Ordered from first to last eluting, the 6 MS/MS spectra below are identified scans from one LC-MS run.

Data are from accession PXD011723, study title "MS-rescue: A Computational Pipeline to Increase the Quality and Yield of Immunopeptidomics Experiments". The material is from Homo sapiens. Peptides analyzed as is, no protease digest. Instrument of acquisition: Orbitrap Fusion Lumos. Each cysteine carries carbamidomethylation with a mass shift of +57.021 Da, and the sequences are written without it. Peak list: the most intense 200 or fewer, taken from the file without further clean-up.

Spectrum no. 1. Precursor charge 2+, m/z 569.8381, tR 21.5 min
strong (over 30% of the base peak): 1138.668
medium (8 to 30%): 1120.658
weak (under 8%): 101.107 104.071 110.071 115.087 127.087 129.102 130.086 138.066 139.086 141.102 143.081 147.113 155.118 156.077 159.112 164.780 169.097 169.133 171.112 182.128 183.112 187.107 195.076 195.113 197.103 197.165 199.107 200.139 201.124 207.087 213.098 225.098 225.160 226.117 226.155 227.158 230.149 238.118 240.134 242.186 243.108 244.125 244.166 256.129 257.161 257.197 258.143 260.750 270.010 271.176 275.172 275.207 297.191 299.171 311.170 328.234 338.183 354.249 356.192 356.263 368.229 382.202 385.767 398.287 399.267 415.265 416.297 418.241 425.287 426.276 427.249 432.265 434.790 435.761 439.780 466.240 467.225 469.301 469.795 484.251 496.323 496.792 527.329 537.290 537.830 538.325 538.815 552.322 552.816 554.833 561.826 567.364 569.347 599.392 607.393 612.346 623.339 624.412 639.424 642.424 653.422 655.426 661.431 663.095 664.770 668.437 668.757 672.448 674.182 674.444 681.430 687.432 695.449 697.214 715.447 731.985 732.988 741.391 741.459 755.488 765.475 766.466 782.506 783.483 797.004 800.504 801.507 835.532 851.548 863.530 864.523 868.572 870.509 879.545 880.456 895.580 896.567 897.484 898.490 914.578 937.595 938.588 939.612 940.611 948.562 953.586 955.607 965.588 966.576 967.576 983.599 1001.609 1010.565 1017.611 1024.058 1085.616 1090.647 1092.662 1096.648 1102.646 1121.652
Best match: KLREKQLSH
Match probability: 0.90
Formula: C49H87N17O14; Residues whose order the peaks leave open: none
Interpreted peaks:
y(1): 156.08
y(2): 243.11
y(3): 356.19
y(4): 484.25
y(5): 612.35
y(6): 741.39
y(7): 897.48
y(8): 1010.57
b(2): 242.19
b(3): 398.29
b(4): 527.33
b(5): 655.43
b(6): 783.48
b(7): 896.57
b(8): 983.60
y(1)-H2O: 138.07
y(2)-H2O: 225.10
y(3)-H2O: 338.18
y(4)-H2O: 466.24
y(4)-NH3: 467.23
y(7)-NH3: 880.46
b(2)-NH3: 225.16
b(6)-H2O: 765.48
b(7)-NH3: 879.55
b(7)-H2O++: 439.78
b(8)-H2O: 965.59
b(8)-NH3: 966.58
a(1): 101.11
a(6): 755.49
a(7): 868.57
a(8): 955.61
parent: 1138.67
imm(H): 110.07
y(7) isotope: 898.49
b(8)-NH3 isotope: 967.58

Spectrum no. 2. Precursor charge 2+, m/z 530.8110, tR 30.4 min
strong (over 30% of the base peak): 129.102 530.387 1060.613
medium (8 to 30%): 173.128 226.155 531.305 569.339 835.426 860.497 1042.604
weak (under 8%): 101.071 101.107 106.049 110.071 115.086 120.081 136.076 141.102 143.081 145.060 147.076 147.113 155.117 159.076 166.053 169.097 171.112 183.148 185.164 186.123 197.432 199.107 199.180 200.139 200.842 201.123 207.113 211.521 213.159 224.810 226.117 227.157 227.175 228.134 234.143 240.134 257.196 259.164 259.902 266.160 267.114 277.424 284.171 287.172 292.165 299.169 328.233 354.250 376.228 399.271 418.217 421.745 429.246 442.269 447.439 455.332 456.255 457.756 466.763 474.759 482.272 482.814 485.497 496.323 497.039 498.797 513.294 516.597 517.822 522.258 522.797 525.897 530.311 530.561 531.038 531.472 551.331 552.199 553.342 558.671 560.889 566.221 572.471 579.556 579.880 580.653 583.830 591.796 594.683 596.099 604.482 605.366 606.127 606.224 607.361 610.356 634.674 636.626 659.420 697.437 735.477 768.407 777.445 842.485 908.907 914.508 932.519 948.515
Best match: SLYKLTAHK
Match probability: 0.99
Formula: C49H81N13O13; Residues whose order the peaks leave open: S1-L2, T6-A7
Interpreted peaks:
y(1): 147.11
y(2): 284.17
y(4): 456.26
y(5): 569.34
y(6): 697.44
y(7): 860.50
b(2): 201.12
b(5): 605.37
b(7): 777.45
b(8): 914.51
b(8)++: 457.76
y(1)-H2O: 129.10
y(2)-H2O: 266.16
y(5)-H2O: 551.33
y(7)-H2O: 842.49
y(7)-H2O++: 421.75
a(2): 173.13
parent: 1060.61
imm(K): 101.11
imm(H): 110.07
imm(Y): 136.08

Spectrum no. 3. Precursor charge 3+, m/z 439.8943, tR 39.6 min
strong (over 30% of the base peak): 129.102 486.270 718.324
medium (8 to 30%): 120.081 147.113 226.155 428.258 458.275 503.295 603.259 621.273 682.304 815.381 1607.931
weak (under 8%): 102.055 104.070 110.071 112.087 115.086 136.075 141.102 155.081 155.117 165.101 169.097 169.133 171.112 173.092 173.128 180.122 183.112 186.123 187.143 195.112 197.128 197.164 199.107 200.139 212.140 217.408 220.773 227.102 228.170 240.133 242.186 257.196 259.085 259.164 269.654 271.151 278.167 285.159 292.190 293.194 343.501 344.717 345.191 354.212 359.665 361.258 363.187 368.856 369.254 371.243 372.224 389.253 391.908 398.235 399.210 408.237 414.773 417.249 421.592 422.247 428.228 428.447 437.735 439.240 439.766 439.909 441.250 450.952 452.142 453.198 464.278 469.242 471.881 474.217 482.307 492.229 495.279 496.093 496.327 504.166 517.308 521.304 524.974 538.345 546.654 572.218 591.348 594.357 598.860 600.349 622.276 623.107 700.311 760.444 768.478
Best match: KLFNPPEESEK
Match probability: 0.99
Formula: C59H92N14O20; Residues whose order the peaks leave open: K1-L2, S9-E10
Interpreted peaks:
y(1): 147.11
y(3): 363.19
y(4): 492.23
y(5): 621.27
y(6): 718.32
y(6)++: 359.67
y(7): 815.38
b(2): 242.19
b(3): 389.25
b(4): 503.30
b(5): 600.35
y(1)-H2O: 129.10
y(3)-H2O++: 173.09
y(4)-H2O: 474.22
y(5)-H2O: 603.26
y(6)-H2O: 700.31
b(3)-H2O: 371.24
b(3)-NH3: 372.22
b(3)-H2O++: 186.12
b(4)-NH3: 486.27
b(8)-H2O++: 469.24
a(3): 361.26
internal PPEE: 453.20
internal PEESE: 572.22
imm(E): 102.06
imm(F): 120.08
y(5) isotope: 622.28

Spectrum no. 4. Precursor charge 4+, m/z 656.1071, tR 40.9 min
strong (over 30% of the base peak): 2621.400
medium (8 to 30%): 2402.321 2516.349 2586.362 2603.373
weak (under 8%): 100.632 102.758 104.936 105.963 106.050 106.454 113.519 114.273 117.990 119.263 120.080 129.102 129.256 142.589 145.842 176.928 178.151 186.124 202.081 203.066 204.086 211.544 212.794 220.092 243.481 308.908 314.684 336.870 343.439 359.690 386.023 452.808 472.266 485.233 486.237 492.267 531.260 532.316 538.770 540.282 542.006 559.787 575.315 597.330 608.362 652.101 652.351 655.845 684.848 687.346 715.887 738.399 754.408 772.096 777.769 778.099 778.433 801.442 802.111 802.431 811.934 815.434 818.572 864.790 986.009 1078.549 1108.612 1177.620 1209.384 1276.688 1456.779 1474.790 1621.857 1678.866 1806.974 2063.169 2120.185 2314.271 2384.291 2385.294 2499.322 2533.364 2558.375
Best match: QYNRRFVNVVPTFGKKKGPNANS
Match probability: 0.90
Formula: C117H185N37O32; Residues whose order the peaks leave open: Q1-N3, F6-N8, P11-T12, P19-N20
Interpreted peaks:
y(1): 106.05
y(2): 220.09
y(7): 687.35
y(8): 815.43
y(9)++: 472.27
y(20)++: 1108.61
b(5)++: 359.69
b(8): 1078.55
b(9): 1177.62
b(10): 1276.69
b(12): 1474.79
b(12)+++: 492.27
b(13): 1621.86
b(14): 1678.87
b(15): 1806.97
b(17): 2063.17
b(18): 2120.19
b(20)+++: 777.77
b(21): 2402.32
b(21)+++: 801.44
b(22): 2516.35
y(2)-H2O: 202.08
y(2)-NH3: 203.07
b(12)-H2O: 1456.78
b(13)-H2O++: 802.43
b(20)-NH3: 2314.27
b(21)-H2O: 2384.29
b(22)-NH3: 2499.32
parent: 2621.40
imm(F): 120.08
b(21)-H2O isotope: 2385.29

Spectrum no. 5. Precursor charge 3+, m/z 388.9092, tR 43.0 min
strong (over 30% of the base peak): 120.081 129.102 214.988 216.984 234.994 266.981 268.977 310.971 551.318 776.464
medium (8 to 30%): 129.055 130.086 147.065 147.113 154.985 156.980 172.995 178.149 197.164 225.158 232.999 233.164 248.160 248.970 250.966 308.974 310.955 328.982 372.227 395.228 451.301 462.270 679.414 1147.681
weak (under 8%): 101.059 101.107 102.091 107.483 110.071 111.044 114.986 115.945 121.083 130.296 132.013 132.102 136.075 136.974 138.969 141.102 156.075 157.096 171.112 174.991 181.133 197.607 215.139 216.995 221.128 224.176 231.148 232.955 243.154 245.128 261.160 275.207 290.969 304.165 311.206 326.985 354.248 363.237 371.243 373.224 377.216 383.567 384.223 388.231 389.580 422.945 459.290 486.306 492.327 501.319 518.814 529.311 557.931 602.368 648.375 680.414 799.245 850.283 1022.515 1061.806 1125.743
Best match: KLFPKGVFTK
Match probability: 0.99
Formula: C58H93N13O12; Residues whose order the peaks leave open: G6-V7
Interpreted peaks:
y(1): 147.11
y(2): 248.16
y(3): 395.23
y(5): 551.32
y(6): 679.41
y(7): 776.46
y(8)++: 462.27
y(9)++: 518.81
b(4): 486.31
y(1)-H2O: 129.10
y(1)-NH3: 130.09
y(3)-H2O: 377.22
b(2)-H2O: 224.18
b(2)-NH3: 225.16
b(3)-H2O: 371.24
b(3)-NH3: 372.23
a(1): 101.11
internal GVF: 304.17
internal FPK: 373.22
internal PKGVF: 529.31
imm(F): 120.08
imm(F) isotope: 121.08
y(6) isotope: 680.41

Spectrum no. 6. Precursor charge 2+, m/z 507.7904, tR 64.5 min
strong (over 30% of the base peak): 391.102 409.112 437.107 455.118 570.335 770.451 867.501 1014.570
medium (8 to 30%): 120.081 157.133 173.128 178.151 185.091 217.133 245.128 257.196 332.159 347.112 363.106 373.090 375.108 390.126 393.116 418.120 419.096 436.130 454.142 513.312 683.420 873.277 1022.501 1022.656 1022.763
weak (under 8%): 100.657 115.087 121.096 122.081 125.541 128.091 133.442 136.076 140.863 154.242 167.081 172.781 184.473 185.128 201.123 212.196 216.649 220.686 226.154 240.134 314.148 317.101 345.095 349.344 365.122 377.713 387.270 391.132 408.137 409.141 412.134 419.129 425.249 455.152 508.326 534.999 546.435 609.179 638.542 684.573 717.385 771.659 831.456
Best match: FPSIGPQRL
Match probability: 0.99
Formula: C47H75N13O12; Residues whose order the peaks leave open: P6-L9
Interpreted peaks:
y(4): 513.31
y(5): 570.34
y(6): 683.42
y(7): 770.45
y(8): 867.50
b(2): 245.13
b(3): 332.16
y(8)-H2O++: 425.25
b(3)-H2O: 314.15
a(2): 217.13
parent: 1014.57
imm(F): 120.08